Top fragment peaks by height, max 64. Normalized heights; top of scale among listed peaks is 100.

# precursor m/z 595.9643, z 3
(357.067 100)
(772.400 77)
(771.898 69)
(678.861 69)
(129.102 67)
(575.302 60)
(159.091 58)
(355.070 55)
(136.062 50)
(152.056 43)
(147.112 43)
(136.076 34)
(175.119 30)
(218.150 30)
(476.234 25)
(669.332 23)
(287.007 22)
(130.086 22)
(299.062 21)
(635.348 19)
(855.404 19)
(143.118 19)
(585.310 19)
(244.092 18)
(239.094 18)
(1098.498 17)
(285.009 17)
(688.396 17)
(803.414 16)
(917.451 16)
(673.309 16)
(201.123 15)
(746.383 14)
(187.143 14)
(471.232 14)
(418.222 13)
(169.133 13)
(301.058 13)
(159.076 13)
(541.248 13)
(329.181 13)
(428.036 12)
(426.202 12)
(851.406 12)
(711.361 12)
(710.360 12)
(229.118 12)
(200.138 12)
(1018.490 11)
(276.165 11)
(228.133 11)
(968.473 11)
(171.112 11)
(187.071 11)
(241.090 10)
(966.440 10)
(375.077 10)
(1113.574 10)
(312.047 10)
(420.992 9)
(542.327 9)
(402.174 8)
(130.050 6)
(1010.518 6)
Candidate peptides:
- GGEWSRPVNDIVEEAK (prob. 99%)
Elemental formula: C77H120N22O27; Monoisotopic mass: 1784.8693 Da; Share of listed intensity explained: 48%; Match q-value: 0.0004; Protein match: tRNA-2-methylthio-N(6)-dimethylallyladenosine synthase (miaB, A0A0H3C5U7); Neutral mass: 1784.871 Da
Fragment ions:
- 129.10: y1-H2O
- 130.09: y1-NH3
- 147.11: y1
- 159.09: imm W
- 200.14: y2-H2O
- 201.12: y2-NH3
- 218.15: y2
- 244.09: b3
- 329.18: y3-H2O
- 476.23: y4
- 575.30: y5
- 635.35: y11^2+
- 673.31: b6
- 678.86: y12^2+
- 688.40: y6
- 771.90: y13^2+
- 772.40: y13^2+ M+1
- 803.41: y7
- 851.41: b8-H2O
- 917.45: y8
- 966.44: b9-NH3
- 1098.50: b10
- 1113.57: y10

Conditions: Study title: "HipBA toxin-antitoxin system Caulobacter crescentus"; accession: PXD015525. Source species: Caulobacter vibrioides NA1000. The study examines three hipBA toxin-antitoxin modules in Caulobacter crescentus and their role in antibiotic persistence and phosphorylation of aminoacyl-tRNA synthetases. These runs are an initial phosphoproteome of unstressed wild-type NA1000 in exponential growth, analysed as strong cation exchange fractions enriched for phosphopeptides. Recorded for this sample: strain: NA1000; material: cells; genotype: wild type; time: exponential phase; medium: PYE; extract: SCX fraction, IMAC phosphopeptide enrichment. Proteins were subjected to digestion with trypsin. The measurements used Q Exactive as the mass spectrometer and HCD for fragmentation.